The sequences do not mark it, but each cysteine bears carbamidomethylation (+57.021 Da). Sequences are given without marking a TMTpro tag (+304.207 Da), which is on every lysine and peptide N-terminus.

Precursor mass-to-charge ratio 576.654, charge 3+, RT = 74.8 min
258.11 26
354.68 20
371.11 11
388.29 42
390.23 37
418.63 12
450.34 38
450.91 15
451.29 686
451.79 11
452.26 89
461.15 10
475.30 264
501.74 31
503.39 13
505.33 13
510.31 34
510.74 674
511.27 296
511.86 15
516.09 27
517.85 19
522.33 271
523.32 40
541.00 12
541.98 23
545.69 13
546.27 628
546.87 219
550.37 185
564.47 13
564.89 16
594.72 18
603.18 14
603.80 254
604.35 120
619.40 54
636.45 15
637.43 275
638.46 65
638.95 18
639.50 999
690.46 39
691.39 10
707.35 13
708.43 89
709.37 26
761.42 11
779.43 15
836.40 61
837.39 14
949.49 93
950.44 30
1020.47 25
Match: TWDELAADAK, 99%
PTMs: only the fixed ones
Intensity explained: 77%
Cleavages seen: 6 of 9
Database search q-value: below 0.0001
Protein's organism: Streptomyces formicae
Neutral mass: 1726.940 Da
Order taken from the database: T1-E4
Fragment assignments:
258.11 26 ?
354.68 20 ?
371.11 11 ?
388.29 42 ?
390.23 37 y5 2+
418.63 12 ?
450.34 38 ?
450.91 15 ?
451.29 686 y1
451.79 11 ?
452.26 89 ?
461.15 10 ?
475.30 264 b5 2+
501.74 31 b6-H2O 2+
503.39 13 ?
505.33 13 ?
510.31 34 ?
510.74 674 b6 2+
511.27 296 ?
511.86 15 ?
516.09 27 ?
517.85 19 ?
522.33 271 y2
523.32 40 y2 iso1
541.00 12 ?
541.98 23 ?
545.69 13 ?
546.27 628 b7 2+
546.87 219 ?
550.37 185 ?
564.47 13 ?
564.89 16 ?
594.72 18 ?
603.18 14 ?
603.80 254 b8 2+
604.35 120 ?
619.40 54 y3-H2O
636.45 15 ?
637.43 275 y3
638.46 65 y3 iso1
638.95 18 ?
639.50 999 b9 2+
690.46 39 y4-H2O
691.39 10 y4-H2O iso1
707.35 13 ?
708.43 89 y4
709.37 26 y4 iso1
761.42 11 ?
779.43 15 y5
836.40 61 b4
837.39 14 b4 iso1
949.49 93 b5
950.44 30 b5 iso1
1020.47 25 b6

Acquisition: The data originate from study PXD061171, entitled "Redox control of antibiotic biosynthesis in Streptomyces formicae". The analysed material came from Streptomyces formicae. The sample: material: whole-cell biomass; medium: SFM agar; time: 5 days growth. Enzymatic digestion was performed using trypsin. These are CID spectra acquired on Orbitrap Eclipse. Expect fragment mass errors of up to 0.5 m/z.